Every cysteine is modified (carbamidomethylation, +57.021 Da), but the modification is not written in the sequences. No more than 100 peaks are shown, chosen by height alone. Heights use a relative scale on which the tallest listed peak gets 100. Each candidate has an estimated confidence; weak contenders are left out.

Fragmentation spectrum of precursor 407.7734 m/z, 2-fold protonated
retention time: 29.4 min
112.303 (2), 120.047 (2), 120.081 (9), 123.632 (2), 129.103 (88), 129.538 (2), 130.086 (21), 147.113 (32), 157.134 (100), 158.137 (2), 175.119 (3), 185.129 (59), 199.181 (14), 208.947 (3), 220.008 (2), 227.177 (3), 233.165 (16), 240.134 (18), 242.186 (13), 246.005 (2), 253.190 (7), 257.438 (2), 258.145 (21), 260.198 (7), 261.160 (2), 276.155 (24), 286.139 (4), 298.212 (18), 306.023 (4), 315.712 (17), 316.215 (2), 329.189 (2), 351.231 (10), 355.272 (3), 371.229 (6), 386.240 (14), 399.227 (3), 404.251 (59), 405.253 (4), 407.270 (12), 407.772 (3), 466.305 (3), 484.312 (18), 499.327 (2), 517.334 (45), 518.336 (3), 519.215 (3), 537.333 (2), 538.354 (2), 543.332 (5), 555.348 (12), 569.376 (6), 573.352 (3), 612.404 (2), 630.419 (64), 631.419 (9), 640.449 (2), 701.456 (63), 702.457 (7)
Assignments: 129.103: y1-H2O | 130.086: y1-NH3 | 147.113: y1 | 157.134: a2 | 158.137: a2 13C | 185.129: b2 | 199.181: internal-LI-CO | 227.177: internal-LI | 242.186: internal-IK | 258.145: y2-H2O | 276.155: y2 | 298.212: b3 | 315.712: y5(2+) | 316.215: y5(2+) 13C | 351.231: y6(2+) | 355.272: internal-LIK | 371.229: internal-IKE | 386.240: y3-H2O | 404.251: y3 | 405.253: y3 13C | 407.772: precursor(2+) | 484.312: internal-LIKE | 499.327: y4-H2O | 517.334: y4 | 518.336: y4 13C | 612.404: y5-H2O | 630.419: y5 | 631.419: y5 13C | 701.456: y6 | 702.457: y6 13C
Proposed sequence: LALIKEK (uncertain); alternatively IALIKEK (uncertain)
Measured neutral mass: 813.532 Da

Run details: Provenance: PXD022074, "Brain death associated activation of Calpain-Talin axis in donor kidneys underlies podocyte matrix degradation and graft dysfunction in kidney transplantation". Sample organism: Homo sapiens. Proteolysis was carried out with trypsin. Measurements were performed with Q Exactive HF as the instrument.